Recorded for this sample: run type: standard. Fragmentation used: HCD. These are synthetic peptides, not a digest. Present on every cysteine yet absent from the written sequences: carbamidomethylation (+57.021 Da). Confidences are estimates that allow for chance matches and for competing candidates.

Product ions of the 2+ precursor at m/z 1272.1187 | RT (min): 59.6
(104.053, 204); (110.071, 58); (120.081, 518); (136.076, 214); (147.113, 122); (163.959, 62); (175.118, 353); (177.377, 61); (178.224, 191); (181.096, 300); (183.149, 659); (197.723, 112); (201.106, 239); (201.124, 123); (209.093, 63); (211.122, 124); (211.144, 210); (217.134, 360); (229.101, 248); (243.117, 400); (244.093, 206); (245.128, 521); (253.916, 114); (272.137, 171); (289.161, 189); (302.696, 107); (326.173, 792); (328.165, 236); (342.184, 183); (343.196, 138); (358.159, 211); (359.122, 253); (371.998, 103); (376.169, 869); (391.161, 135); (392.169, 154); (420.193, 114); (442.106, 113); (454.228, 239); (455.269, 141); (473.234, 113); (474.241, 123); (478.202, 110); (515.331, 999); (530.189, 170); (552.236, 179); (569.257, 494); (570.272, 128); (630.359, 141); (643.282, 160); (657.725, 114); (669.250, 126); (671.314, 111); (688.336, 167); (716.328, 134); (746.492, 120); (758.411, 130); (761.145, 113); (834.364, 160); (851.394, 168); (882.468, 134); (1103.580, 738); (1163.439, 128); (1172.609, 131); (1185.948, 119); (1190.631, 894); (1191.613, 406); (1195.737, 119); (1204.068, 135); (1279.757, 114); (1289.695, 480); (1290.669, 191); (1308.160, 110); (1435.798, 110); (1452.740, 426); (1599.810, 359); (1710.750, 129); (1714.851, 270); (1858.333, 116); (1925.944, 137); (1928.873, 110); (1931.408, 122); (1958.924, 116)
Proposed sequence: MPFPIDQDFYVSPTFQDLLNR
Probability correct: 0.99
Mods: none; Elemental formula: C118H171N27O34S; Mass error: +1.0 ppm; Backbone bonds with an ion: 13 of 20
Annotated peaks: {"104.053": "imm. M", "120.081": "imm. F", "136.076": "imm. Y", "175.118": "y1", "183.149": "int. PI-CO", "201.106": "a2", "211.144": "int. PI", "217.134": "int. PF-CO", "229.101": "b2", "244.093": "int. DQ", "245.128": "int. PF", "272.137": "y2-NH3", "289.161": "y2", "326.173": "int. PID", "342.184": "int. PFP", "358.159": "b3-H2O", "359.122": "int. DQD", "376.169": "b3", "391.161": "int. QDF", "454.228": "int. PIDQ", "515.331": "y4", "569.257": "int. PIDQD", "630.359": "y5", "716.328": "int. PIDQDF", "758.411": "y6", "1103.580": "y9", "1172.609": "y10-H2O", "1190.631": "y10", "1289.695": "y11", "1452.740": "y12", "1599.810": "y13", "1714.851": "y14"}